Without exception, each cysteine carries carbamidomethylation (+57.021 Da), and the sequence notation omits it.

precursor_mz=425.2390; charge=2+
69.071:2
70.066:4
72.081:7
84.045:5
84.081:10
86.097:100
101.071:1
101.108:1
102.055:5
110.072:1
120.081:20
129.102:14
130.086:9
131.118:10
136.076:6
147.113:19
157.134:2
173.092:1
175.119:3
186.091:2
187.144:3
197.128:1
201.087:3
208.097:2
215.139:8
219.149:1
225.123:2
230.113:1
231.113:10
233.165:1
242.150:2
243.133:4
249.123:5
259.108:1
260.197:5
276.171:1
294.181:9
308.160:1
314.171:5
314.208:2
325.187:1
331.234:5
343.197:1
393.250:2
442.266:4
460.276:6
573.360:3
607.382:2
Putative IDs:
* EFIEALK (prob. 99%)
PTMs: none; Monoisotopic mass: 848.4644 Da; Error: -1.1 ppm; Share of listed intensity explained: 75%; Bonds covered: 5 of 6; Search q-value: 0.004; Observed mass: 848.463 Da; Order taken from the database: E1-F2
Fragment ions: {"imm(L/I)": 86.097, "imm(F)": 120.081, "y1": 147.113, "y1-H2O": 129.102, "imm(K-NH3)": 84.081, "y1-NH3": 130.086, "internal IE-CO": 215.139, "y4": 460.276, "imm(E-H2O)": 84.045, "y3": 331.234, "a2": 249.123, "y2": 260.197, "internal IEA": 314.171, "a1": 102.055, "y4-H2O": 442.266, "internal IE": 243.133, "internal EA": 201.087, "y5": 573.360, "y3-NH3": 314.208, "internal IE-H2O": 225.123, "internal EA-CO": 173.092, "b2-H2O": 259.108, "imm(K)": 101.108}

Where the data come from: The protease used was trypsin. Precursors were fragmented using HCD.